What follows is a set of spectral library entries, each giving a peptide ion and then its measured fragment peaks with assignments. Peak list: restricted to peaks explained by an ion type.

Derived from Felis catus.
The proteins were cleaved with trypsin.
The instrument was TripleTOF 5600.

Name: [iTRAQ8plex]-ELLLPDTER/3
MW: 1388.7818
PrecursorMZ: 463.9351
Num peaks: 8
158.093 19 y1-NH3
175.118 55 y1
405.211 44 y3
434.254 100 b1
519.342 16 a2
547.340 47 b2
617.295 47 y5
660.430 17 b3
ID confidence: 90%

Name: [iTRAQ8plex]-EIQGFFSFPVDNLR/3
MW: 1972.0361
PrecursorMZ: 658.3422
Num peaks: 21
158.091 8 y1-NH3
169.133 19 internal PV-CO
175.118 23 y1
197.127 9 internal PV
312.156 11 internal PVD
402.242 47 y3
406.257 8 a1
426.199 9 internal PVDN
434.250 100 b1
517.278 15 y4
519.344 8 a2
547.333 42 b2
616.332 20 y5
675.406 20 b3
713.394 10 y6
732.416 71 b4
860.450 7 y7
879.500 22 b5
947.503 14 y8
1094.580 10 y9
1095.566 13 b7-H2O
ID confidence: 90%

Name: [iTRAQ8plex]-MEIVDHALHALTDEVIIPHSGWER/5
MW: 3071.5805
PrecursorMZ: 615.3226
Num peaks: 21
110.071 100 imm(H)
175.119 22 y1
235.119 45 internal PH
245.074 23 internal DE
322.188 16 internal HAL
344.143 18 internal DEV
386.181 15 y6^2
436.259 28 b1
537.301 27 a2
547.256 18 y4
565.303 82 b2
634.283 49 y5
678.376 19 b3
771.360 26 y6
868.393 59 y7
892.475 49 b5
981.476 20 y8
1029.528 41 b6
1100.576 47 b7
1213.650 17 b8
1214.653 18 b8 M+1
ID confidence: 99%